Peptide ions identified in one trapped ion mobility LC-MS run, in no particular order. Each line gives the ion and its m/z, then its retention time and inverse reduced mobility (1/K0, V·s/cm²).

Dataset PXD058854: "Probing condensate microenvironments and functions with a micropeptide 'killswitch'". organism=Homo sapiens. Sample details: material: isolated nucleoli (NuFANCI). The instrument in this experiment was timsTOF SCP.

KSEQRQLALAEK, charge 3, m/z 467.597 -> 1/K0 0.754, RT 13.7 min
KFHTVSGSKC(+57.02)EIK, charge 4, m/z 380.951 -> 1/K0 0.719, RT 11.6 min
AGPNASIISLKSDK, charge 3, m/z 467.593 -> 1/K0 0.790, RT 26.4 min
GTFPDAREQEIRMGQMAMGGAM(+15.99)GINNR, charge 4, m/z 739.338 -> 1/K0 0.965, RT 40.5 min
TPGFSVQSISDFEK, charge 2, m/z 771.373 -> 1/K0 1.036, RT 42.0 min
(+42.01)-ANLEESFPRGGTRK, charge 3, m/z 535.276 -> 1/K0 0.798, RT 26.0 min
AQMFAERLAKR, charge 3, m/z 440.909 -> 1/K0 0.723, RT 20.1 min
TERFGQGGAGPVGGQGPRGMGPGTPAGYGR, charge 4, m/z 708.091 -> 1/K0 0.903, RT 25.5 min
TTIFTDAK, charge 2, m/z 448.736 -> 1/K0 0.777, RT 22.1 min
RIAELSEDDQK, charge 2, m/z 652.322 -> 1/K0 0.942, RT 14.9 min
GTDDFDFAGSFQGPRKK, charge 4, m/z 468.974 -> 1/K0 0.744, RT 31.9 min
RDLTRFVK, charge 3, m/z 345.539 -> 1/K0 0.679, RT 17.4 min
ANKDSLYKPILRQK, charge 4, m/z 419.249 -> 1/K0 0.734, RT 18.7 min
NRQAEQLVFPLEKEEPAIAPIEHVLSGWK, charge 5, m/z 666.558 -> 1/K0 0.926, RT 56.1 min
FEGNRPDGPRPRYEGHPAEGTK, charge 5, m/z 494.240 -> 1/K0 0.806, RT 13.0 min
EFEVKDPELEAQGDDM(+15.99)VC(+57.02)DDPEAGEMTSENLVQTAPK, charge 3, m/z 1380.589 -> 1/K0 1.200, RT 40.1 min
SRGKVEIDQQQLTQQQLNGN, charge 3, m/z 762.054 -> 1/K0 0.874, RT 24.2 min
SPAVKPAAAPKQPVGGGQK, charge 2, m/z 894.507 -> 1/K0 1.152, RT 13.4 min
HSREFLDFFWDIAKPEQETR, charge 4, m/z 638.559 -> 1/K0 0.922, RT 52.3 min
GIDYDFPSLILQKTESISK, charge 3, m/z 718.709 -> 1/K0 0.895, RT 53.6 min
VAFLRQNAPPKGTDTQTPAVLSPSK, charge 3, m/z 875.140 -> 1/K0 0.993, RT 30.8 min
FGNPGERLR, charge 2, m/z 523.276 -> 1/K0 0.861, RT 16.3 min
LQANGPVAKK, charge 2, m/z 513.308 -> 1/K0 0.850, RT 11.4 min
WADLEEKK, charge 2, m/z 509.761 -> 1/K0 0.838, RT 17.1 min
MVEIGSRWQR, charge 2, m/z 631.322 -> 1/K0 0.956, RT 24.9 min
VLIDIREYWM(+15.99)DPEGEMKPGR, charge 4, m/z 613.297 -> 1/K0 0.889, RT 44.9 min
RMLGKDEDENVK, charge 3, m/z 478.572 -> 1/K0 0.794, RT 11.8 min